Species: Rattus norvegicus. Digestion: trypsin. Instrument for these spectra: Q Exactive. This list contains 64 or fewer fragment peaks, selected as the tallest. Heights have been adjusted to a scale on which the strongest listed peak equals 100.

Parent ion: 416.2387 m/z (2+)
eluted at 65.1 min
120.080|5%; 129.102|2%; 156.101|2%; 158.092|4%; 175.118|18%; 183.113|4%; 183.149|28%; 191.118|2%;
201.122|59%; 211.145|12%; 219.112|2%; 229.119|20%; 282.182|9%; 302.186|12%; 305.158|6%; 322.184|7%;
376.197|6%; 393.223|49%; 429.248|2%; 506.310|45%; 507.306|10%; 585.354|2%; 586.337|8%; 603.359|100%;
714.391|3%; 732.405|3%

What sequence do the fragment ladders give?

The neutral mass is 830.463 Da for the 2+ precursor at m/z 416.2387.

In the y series, reading runs from the C-terminus and begins at water plus a proton (19.018):
y1 175.118: +156.100 = R
y2 322.184: +147.066 = F
y3 393.223: +71.039 = A
y4 506.310: +113.087 = L/I
y5 603.359: +97.049 = P
y6 732.405: +129.046 = E
Final y -> MH+: 99.07 = V

The matching peptide is VEPLAFR; 830.465 Da is its calculated mass. Note that the steps do not separate L from I.

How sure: confident
Peak identities: y1 +R at 175.118 | y2 +F at 322.184 | y3 +A at 393.223 | y4 +L at 506.310 | y5 +P at 603.359 | y5 2+ at 302.186 | y6 +E at 732.405 | b2 +VE at 229.119 | y1-NH3 at 158.092 | y2-NH3 at 305.158 | y3-NH3 at 376.197 | y5-NH3 at 586.337 | y6-H2O at 714.391 | a2 at 201.122 | internal PL-CO at 183.149 | internal AF-CO at 191.118 | internal PL at 211.145 | internal AF at 219.112 | internal PLA at 282.182 | internal PLAF at 429.248 | imm F at 120.080